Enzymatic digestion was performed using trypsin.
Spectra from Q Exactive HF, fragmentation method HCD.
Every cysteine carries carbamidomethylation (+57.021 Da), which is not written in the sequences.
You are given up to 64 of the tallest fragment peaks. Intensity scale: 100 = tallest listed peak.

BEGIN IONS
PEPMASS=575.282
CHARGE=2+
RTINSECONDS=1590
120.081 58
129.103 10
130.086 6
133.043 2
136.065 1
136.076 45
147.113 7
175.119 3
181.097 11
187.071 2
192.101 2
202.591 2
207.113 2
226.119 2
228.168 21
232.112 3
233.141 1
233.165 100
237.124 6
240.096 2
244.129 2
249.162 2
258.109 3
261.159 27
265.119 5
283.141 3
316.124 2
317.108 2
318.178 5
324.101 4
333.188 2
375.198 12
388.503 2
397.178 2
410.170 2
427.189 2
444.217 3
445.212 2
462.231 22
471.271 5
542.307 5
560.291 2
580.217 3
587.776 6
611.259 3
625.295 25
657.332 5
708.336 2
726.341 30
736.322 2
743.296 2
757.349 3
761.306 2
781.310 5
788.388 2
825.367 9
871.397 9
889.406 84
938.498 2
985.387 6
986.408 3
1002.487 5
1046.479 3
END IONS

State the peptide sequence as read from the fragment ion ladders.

The precursor m/z of 575.282 at charge 2+ translates to a neutral mass of 1148.549 Da.

Series: y; read from: C-terminus; start: water plus a proton (19.018):
y1 147.113: +128.095 = K
y3 318.178: +171.065 = a mass that would fit G + N
y4 375.198: +57.020 = G
y5 462.231: +87.033 = S
y6 625.295: +163.064 = Y
y7 726.341: +101.046 = T
y9 1002.487: +276.146 = a mass that would fit L/I + Y
From the final y ion to the full peptide (MH+): 147.07 = F

b series, N-terminal end first, starting from the mass of a proton (1.007):
b2 261.159: +260.152 = a mass that would fit F + L/I
b? 889.406: +628.247 = an unread stretch
Interval from the last b ion to the full peptide (MH+ less H2O): 242.14 = a mass that would fit E + L/I, or K + N

Across the two ladders, b 261.159 to the complement of y 1002.487: 113.08 = L/I
Across the two ladders, b 261.159 to the complement of y 726.341: 163.06 = Y
Across the two ladders, b 889.406 to the complement of y 318.178: 57.02 = G
Across the two ladders, b 889.406 to the complement of y 147.113: 114.05 = N

Peptide match FIYTYSGGNK; calc. mass 1148.550 Da. Note that the steps do not separate L from I.

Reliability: very high
Fragment ions: 120.081: imm(F), 129.103: y1-H2O, 130.086: y1-NH3, 136.076: imm(Y), 147.113: y1, 233.165: a2, 237.124: internal YT-CO, 244.129: y2-NH3, 261.159: b2, 265.119: internal YT, 316.124: internal SGGN, 318.178: y3, 375.198: y4, 444.217: y5-H2O, 462.231: y5, 625.295: y6, 708.336: y7-H2O, 726.341: y7, 757.349: b6-H2O, 871.397: b8-H2O, 889.406: b8, 1002.487: y9
Apparently also in the isolation window: DAALHAACHVQPSATLDAAQPR/4 at m/z 575.79, with 175.119: y1, 187.071: b2, 258.109: b3, 542.307: y5, 657.332: y6, 1046.479: b10